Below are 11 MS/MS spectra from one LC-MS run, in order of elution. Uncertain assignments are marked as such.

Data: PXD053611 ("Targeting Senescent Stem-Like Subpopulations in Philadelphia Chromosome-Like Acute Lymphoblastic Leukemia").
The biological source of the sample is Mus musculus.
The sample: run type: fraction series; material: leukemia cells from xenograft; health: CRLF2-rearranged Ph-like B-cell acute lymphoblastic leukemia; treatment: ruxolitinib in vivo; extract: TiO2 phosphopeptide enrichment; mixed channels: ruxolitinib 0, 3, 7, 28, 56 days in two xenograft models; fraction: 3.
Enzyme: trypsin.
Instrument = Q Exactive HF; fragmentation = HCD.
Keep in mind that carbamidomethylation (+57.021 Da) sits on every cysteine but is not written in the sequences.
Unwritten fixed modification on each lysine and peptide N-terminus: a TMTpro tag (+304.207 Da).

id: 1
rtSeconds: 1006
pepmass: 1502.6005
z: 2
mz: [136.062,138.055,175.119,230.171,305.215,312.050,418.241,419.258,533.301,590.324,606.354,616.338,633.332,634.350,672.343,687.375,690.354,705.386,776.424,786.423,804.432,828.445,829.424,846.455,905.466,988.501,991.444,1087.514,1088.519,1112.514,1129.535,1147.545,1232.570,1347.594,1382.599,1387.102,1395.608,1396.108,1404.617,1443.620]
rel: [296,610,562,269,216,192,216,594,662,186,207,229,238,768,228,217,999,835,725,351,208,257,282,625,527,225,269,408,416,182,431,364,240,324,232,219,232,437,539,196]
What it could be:
#1 NNTAADT(ph)EDEES(ph)DGEDRGGGTSGVR via the M+1 peak: 98%
Annotated peaks: {"175.12": "y1", "418.24": "y4", "633.33": "y7", "690.35": "y8", "846.46": "y9", "1147.55": "y12", "419.26": "b1", "533.30": "b2", "634.35": "b3", "705.39": "b4", "776.42": "b5", "672.34": "y8-H2O", "828.45": "y9-H2O", "829.42": "y9-NH3", "1129.54": "y12-H2O", "616.34": "b3-H2O", "687.38": "b4-H2O", "1347.59": "b10-H3PO4", "606.35": "a3", "305.22": "intact tag"}

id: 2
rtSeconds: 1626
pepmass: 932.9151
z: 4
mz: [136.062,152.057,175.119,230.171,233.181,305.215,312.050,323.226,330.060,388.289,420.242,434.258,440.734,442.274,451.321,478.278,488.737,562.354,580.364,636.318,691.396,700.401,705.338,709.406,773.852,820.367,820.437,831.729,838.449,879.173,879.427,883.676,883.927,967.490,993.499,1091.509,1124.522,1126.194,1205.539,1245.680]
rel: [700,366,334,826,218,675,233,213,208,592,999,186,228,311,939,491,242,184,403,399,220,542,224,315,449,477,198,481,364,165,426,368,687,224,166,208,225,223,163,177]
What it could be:
#1 DTDS(ph)DREAGT(ph)ETGGENNDKEEEEK via the M+1 peak: 50%
#2 DTDS(ph)DREAGTET(ph)GGENNDKEEEEK via the M+1 peak: 45%
The peaks do not settle the modification site.
Annotated peaks, taking the likeliest candidate: {"451.32": "y1", "580.36": "y2", "709.41": "y3", "838.45": "y4", "967.49": "y5", "700.40": "y6 2+", "993.50": "y12 2+", "420.24": "b1", "636.32": "b3", "562.35": "y2-H2O", "691.40": "y3-H2O", "820.44": "y4-H2O", "705.34": "b4-H3PO4", "820.37": "b5-H3PO4", "488.74": "b6-H3PO4 2+", "305.22": "intact tag"}

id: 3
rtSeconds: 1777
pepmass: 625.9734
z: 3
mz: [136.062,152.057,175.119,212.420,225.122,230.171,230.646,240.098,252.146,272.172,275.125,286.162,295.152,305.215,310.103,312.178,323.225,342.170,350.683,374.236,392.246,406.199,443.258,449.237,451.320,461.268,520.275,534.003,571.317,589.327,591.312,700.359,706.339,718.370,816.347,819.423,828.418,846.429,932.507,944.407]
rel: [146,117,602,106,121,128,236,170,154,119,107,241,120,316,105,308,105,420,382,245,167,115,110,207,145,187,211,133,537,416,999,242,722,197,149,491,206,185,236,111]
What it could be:
#1 HETFITS(ph)S(ph)GK via the M+1 peak: 15%
#2 SFSQGS(ph)HLQAHHR: 15%
#3 HETFIT(ph)S(ph)SGK via the M+1 peak: 10%
#4 HETFIT(ph)SS(ph)GK via the M+1 peak: 10%
Annotated peaks, taking the likeliest candidate: {"451.32": "y1", "571.32": "b2", "286.16": "b2 2+", "305.22": "intact tag"}

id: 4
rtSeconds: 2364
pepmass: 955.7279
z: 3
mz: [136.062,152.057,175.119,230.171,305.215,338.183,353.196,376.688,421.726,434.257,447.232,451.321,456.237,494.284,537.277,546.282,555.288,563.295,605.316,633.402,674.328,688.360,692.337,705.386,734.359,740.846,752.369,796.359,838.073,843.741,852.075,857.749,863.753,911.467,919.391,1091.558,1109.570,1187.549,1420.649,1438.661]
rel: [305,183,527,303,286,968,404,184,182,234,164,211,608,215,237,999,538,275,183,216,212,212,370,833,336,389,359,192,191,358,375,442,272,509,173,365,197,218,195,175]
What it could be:
#1 ERDHS(ph)PT(ph)PS(ph)VFNSDEERYR: 55%
#2 ERDHS(ph)PT(ph)PSVFNS(ph)DEERYR: 35%
#3 ERDHS(ph)PTPS(ph)VFNS(ph)DEERYR: 10%
The peaks do not settle the modification site.
Annotated peaks, taking the likeliest candidate: {"175.12": "y1", "338.18": "y2", "494.28": "y3", "752.37": "y5", "376.69": "y5 2+", "434.26": "b1", "705.39": "b3", "353.20": "b3 2+", "421.73": "b4 2+", "605.32": "y4-H2O", "734.36": "y5-H2O", "740.85": "y12-H3PO4 2+", "688.36": "b3-NH3", "911.47": "b5-H3PO4", "456.24": "b5-H3PO4 2+", "305.22": "intact tag"}

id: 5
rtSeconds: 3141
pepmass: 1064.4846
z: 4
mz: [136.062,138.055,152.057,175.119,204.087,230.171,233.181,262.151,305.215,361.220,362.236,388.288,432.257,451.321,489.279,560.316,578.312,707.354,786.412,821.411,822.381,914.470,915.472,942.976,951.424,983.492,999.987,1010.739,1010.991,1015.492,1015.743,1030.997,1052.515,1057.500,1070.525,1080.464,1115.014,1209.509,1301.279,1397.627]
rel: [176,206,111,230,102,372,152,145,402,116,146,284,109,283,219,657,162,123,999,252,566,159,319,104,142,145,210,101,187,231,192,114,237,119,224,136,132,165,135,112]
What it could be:
#1 GSEEDEEEKLEDDDKS(ph)EESS(ph)QPEAGAVSR via the M+1 peak: 85%
#2 GSEEDEEEKLEDDDKS(ph)EES(ph)SQPEAGAVSR via the M+1 peak: 5%
#3 GSEEDEEEKLEDDDKSEES(ph)S(ph)QPEAGAVSR via the M+1 peak: 5%
The peaks do not settle the modification site.
Annotated peaks, taking the likeliest candidate: {"175.12": "y1", "262.15": "y2", "361.22": "y3", "432.26": "y4", "489.28": "y5", "560.32": "y6", "786.41": "y8", "914.47": "y9", "362.24": "b1", "578.31": "b3", "707.35": "b4", "822.38": "b5", "951.42": "b6", "1080.46": "b7", "1209.51": "b8", "821.41": "b9 2+", "999.99": "b12 2+", "1057.50": "b13 2+", "1115.01": "b14 2+", "983.49": "y10-H3PO4", "1070.53": "y11-H3PO4", "305.22": "intact tag", "915.47": "y9 iso1"}

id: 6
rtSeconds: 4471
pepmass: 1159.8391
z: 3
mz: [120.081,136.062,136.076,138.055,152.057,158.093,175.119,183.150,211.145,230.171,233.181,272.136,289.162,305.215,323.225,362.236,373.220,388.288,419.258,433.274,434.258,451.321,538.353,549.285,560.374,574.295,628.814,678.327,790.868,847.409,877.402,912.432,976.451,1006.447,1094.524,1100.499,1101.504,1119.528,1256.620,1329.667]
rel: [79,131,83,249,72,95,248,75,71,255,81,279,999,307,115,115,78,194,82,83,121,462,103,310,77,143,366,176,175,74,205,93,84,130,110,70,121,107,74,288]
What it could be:
#1 EDEIRGHDEGS(ph)S(ph)LEEPLIESSEVADNR via the M+1 peak: 90%
Annotated peaks: {"175.12": "y1", "289.16": "y2", "574.30": "y5", "877.40": "y8", "1006.45": "y9", "1119.53": "y10", "1329.67": "y12", "434.26": "b1", "549.29": "b2", "678.33": "b3", "1256.62": "b8", "628.81": "b8 2+", "158.09": "y1-NH3", "272.14": "y2-NH3", "183.15": "int. PL-CO", "211.15": "int. PL", "305.22": "intact tag"}

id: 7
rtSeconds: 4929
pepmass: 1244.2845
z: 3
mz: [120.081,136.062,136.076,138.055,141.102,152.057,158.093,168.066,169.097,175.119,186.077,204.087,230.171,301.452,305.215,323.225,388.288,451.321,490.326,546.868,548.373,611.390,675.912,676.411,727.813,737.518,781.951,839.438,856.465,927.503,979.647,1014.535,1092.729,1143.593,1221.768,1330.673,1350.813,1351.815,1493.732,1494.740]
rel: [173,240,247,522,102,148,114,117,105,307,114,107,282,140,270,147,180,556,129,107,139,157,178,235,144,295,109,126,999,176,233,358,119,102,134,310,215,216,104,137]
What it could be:
#1 KLELEEPDS(ph)ANSSFYSTQSAPASQANLR via the M+2 peak: 30%
#2 KLELEEPDSANS(ph)SFYSTQSAPASQANLR via the M+2 peak: 30%
#3 KLELEEPDSANSS(ph)FYSTQSAPASQANLR via the M+2 peak: 25%
The peaks do not settle the modification site.
Annotated peaks, taking the likeliest candidate: {"175.12": "y1", "856.47": "y8", "927.50": "y9", "1014.54": "y10", "1330.67": "y13", "1493.73": "y14", "737.52": "b1", "979.65": "b3", "490.33": "b3 2+", "1092.73": "b4", "546.87": "b4 2+", "1221.77": "b5", "611.39": "b5 2+", "1350.81": "b6", "675.91": "b6 2+", "781.95": "b8 2+", "158.09": "y1-NH3", "839.44": "y8-NH3", "141.10": "int. AP-CO", "169.10": "int. AP", "120.08": "imm F", "136.08": "imm Y", "305.22": "intact tag", "676.41": "b6 2+ iso1", "1351.82": "b6 iso1", "1494.74": "y14 iso1"}

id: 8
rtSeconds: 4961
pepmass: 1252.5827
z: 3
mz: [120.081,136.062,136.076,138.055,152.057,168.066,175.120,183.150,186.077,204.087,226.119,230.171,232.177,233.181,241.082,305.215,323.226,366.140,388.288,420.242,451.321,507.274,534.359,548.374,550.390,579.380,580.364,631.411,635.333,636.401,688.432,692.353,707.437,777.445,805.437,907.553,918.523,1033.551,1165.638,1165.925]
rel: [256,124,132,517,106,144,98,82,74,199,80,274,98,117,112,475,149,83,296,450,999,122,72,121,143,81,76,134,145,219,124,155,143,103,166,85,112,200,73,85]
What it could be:
#1 DSQGLLDS(ph)SLM(ox)ASGTASRS(ph)EDEESLAGQK via the M+2 peak: 10%
#2 DSQGLLDS(ph)SLM(ox)ASGTAS(ph)RSEDEESLAGQK via the M+2 peak: 10%
#3 DSQGLLDS(ph)SLM(ox)AS(ph)GTASRSEDEESLAGQK via the M+2 peak: 10%
#4 DSQGLLDS(ph)S(ph)LM(ox)ASGTASRSEDEESLAGQK via the M+2 peak: 10%
The peaks do not settle the modification site.
Annotated peaks, taking the likeliest candidate: {"451.32": "y1", "579.38": "y2", "636.40": "y3", "707.44": "y4", "907.55": "y6", "1165.64": "y8", "420.24": "b1", "507.27": "b2", "635.33": "b3", "692.35": "b4", "805.44": "b5", "918.52": "b6", "1033.55": "b7", "777.45": "a5", "305.22": "intact tag"}

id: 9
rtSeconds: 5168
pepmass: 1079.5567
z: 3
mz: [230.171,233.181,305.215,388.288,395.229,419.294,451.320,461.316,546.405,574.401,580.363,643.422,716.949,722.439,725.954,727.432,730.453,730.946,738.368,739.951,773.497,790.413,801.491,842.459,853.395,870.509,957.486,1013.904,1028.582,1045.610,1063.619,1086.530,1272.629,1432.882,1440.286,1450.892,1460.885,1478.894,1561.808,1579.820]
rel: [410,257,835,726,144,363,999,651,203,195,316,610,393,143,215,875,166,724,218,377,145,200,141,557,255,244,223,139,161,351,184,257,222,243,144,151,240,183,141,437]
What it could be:
#1 RLS(ph)SAST(ph)GKPPLSVEDDFEK via the M+1 peak: 20%
#2 RLS(ph)SASTGKPPLS(ph)VEDDFEK via the M+1 peak: 20%
#3 RLS(ph)SAS(ph)TGKPPLSVEDDFEK via the M+1 peak: 15%
#4 RLSS(ph)AST(ph)GKPPLSVEDDFEK via the M+1 peak: 10%
The peaks do not settle the modification site.
Annotated peaks, taking the likeliest candidate: {"451.32": "y1", "580.36": "y2", "727.43": "y3", "842.46": "y4", "957.49": "y5", "1086.53": "y6", "1272.63": "y8", "1579.82": "y11", "790.41": "y11 2+", "461.32": "b1", "574.40": "b2", "1561.81": "y11-H2O", "643.42": "b3-H3PO4", "730.45": "b4-H3PO4", "801.49": "b5-H3PO4", "546.41": "a2", "395.23": "int. PPLS", "305.22": "intact tag"}

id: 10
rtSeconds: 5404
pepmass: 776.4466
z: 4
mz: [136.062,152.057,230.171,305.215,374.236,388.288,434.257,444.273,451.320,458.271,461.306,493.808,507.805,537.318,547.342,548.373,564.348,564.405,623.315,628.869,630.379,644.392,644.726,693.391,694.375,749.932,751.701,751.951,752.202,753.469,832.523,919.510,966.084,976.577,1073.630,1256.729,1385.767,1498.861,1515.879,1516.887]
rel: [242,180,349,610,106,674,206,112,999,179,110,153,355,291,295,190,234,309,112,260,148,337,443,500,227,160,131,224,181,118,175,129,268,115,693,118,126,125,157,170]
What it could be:
#1 S(ph)RQGSLVLEELKPGSGPNLK via the M+1 peak: 70%
#2 SRQGS(ph)LVLEELKPGSGPNLK via the M+1 peak: 30%
The peaks do not settle the modification site.
Annotated peaks, taking the likeliest candidate: {"451.32": "y1", "564.41": "y2", "832.52": "y5", "976.58": "y7", "1073.63": "y8", "537.32": "y8 2+", "753.47": "y9 2+", "458.27": "b6-H3PO4 2+", "507.81": "b7-H3PO4 2+", "564.35": "b8-H3PO4 2+", "1256.73": "b9-H3PO4", "628.87": "b9-H3PO4 2+", "1385.77": "b10-H3PO4", "693.39": "b10-H3PO4 2+", "1498.86": "b11-H3PO4", "749.93": "b11-H3PO4 2+", "966.08": "b12-H3PO4 2+", "751.70": "prec-H3PO4 4+", "305.22": "intact tag", "751.95": "prec-H3PO4 4+ iso1", "752.20": "prec-H3PO4 4+ iso2"}

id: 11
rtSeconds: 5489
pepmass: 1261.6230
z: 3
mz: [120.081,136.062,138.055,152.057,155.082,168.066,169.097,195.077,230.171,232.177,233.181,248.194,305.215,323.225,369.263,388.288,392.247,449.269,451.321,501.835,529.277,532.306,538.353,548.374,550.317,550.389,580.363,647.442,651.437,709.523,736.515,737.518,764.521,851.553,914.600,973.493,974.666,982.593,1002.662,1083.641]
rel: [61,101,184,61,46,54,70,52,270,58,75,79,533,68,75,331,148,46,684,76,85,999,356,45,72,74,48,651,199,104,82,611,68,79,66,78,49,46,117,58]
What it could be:
#1 SGT(ph)PTQDEM(ox)MDKPTSSSVDTMSLLSK via the M+1 peak: 45%
#2 SGTPT(ph)QDEM(ox)MDKPTSSSVDTMSLLSK via the M+1 peak: 40%
The peaks do not settle the modification site.
Annotated peaks, taking the likeliest candidate: {"451.32": "y1", "538.35": "y2", "651.44": "y3", "764.52": "y4", "851.55": "y5", "982.59": "y6", "1083.64": "y7", "392.25": "b1", "449.27": "b2", "532.31": "b3-H3PO4", "973.49": "b7-H3PO4", "305.22": "intact tag"}